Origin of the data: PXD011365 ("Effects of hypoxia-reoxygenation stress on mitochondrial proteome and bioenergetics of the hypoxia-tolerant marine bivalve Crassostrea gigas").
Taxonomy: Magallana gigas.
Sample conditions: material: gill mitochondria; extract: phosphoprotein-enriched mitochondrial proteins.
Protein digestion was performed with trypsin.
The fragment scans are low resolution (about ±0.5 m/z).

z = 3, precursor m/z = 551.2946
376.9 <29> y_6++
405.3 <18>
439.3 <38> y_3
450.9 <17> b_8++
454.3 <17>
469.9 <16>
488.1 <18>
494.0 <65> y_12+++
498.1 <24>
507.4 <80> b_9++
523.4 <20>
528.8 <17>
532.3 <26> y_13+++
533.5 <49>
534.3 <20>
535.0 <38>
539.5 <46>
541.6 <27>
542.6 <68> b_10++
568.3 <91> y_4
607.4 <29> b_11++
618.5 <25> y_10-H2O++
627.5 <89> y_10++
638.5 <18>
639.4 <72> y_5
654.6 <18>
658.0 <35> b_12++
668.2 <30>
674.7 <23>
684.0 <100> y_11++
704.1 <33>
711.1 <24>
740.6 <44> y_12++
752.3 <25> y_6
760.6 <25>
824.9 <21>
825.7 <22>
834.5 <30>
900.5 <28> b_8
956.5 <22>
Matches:
1. GDLIKFPELAETYR - 0.99
Chemical formula: C76H118N18O23; Matched intensity: 60%; Bonds covered: 9 of 13; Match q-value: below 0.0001; Measured neutral mass: 1650.862 Da; Residues whose order the peaks leave open: K5-E8, Y13-R14